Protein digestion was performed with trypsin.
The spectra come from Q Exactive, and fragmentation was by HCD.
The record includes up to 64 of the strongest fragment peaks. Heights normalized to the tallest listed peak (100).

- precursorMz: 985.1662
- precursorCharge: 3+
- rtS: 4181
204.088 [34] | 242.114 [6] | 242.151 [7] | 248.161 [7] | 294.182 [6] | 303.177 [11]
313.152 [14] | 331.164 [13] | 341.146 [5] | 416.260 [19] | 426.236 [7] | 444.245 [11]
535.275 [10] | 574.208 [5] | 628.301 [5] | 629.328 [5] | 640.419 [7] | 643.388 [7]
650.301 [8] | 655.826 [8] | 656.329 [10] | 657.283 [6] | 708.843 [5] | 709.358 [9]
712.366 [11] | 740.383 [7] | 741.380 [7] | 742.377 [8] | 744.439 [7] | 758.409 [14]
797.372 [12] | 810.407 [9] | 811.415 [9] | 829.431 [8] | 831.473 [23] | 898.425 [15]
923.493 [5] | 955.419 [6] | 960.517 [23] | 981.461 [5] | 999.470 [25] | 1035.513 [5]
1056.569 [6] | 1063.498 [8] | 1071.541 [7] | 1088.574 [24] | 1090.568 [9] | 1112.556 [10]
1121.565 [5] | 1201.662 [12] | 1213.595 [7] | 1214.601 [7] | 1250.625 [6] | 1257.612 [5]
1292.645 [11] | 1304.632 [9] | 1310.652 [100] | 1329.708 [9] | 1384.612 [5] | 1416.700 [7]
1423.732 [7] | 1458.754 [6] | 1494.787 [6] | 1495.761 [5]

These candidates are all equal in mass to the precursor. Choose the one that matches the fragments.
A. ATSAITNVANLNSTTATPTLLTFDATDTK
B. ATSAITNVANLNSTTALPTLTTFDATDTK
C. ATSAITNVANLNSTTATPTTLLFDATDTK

B

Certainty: fairly high, 90%
Identified fragments: {"y2": 248.161, "y5": 535.275, "y6": 650.301, "y7": 797.372, "y8": 898.425, "y9": 999.470, "y10": 1112.556, "y11": 1213.595, "y12": 1310.652, "y12++": 655.826, "y13": 1423.732, "y13++": 712.366, "y14": 1494.787, "b4": 331.164, "b5": 444.245, "b8": 758.409, "b9": 829.431, "b11": 1056.569, "y9-H2O": 981.461, "y12-H2O": 1292.645, "b3-H2O": 242.114, "b4-H2O": 313.152, "b5-H2O": 426.236, "b8-H2O": 740.383, "b8-NH3": 741.380, "b9-H2O": 811.415, "y12++ M+1": 656.329, "y11 M+1": 1214.601}